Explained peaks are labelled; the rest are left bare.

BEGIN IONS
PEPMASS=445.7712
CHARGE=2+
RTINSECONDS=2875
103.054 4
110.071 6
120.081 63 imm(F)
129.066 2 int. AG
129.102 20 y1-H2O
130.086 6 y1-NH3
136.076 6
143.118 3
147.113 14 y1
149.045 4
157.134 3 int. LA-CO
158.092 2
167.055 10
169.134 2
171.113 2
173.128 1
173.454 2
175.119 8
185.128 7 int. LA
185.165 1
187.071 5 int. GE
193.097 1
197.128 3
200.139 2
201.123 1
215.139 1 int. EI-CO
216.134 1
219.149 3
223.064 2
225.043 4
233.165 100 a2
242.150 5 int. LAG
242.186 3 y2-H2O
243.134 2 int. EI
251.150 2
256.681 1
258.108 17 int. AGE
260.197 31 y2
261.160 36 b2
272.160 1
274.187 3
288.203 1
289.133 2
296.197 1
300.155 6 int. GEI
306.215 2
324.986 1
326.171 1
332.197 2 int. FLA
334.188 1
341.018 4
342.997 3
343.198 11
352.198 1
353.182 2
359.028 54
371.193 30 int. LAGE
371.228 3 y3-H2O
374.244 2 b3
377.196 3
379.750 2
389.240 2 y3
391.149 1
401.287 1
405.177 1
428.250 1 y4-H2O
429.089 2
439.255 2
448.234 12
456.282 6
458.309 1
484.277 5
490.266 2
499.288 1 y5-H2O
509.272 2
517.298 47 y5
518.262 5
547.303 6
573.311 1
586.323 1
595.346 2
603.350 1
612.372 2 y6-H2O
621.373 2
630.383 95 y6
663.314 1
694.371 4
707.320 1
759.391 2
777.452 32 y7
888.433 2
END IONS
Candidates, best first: {"LFLAGEIK": "confident"}
Mods: none; Elemental formula: C43H71N9O11; Cleavages seen: 6 of 7; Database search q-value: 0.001; Order not fixed by the main ion series: A4-G5

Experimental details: Species in the dataset: Sulfurospirillum multivorans and Sulfurospirillum cavolei NBRC 109482. Recorded for this sample: material: cells; extract: crude extract, short SDS gel cleanup. Proteins were digested with trypsin. Recorded with HCD fragmentation (instrument: Orbitrap Fusion).